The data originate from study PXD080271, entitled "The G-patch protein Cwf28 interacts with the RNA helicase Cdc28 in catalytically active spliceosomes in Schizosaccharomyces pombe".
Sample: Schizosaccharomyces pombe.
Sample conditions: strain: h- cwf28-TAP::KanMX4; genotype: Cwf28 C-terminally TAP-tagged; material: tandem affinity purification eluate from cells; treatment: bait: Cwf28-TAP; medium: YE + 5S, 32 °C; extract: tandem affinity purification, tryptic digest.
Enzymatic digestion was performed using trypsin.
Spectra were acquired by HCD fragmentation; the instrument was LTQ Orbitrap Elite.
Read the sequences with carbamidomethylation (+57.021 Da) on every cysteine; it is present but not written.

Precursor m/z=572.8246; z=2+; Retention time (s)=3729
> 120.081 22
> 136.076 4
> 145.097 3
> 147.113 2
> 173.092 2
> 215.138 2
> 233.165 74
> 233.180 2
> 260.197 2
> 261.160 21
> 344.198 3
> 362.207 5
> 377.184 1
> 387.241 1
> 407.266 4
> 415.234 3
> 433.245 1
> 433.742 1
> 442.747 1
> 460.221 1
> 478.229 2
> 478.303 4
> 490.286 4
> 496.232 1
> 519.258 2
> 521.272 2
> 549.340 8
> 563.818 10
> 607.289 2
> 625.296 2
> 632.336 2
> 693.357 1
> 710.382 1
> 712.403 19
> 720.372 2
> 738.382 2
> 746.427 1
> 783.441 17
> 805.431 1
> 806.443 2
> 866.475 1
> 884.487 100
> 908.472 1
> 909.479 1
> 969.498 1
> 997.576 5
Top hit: FITAYAAFLK [99%]
Mods: none; Precursor error: +1.6 ppm; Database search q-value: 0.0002; Protein match: Small ribosomal subunit protein eS19A (rps1901, P58234); Observed mass: 1143.635 Da; Stretches of unproven order: none
Interpreted peaks:
y8: 884.487
a2: 233.165
Imm-F: 120.081
b2: 261.160
y6: 712.403
y7: 783.441
p-H2O++: 563.818
y5: 549.340
b3: 362.207
y9: 997.576
y9-H2O++: 490.286
Imm-Y: 136.076
y3: 407.266
y4: 478.303
b3-H2O: 344.198
b4-H2O: 415.234
internal TA-CO: 145.097
y2: 260.197
y1: 147.113
internal TA: 173.092
b7: 738.382
internal IT: 215.138
b7-H2O: 720.372
y8++: 442.747
y8-H2O: 866.475
internal AYAA: 377.184
y8-H2O++: 433.742
b4: 433.245
a7: 710.382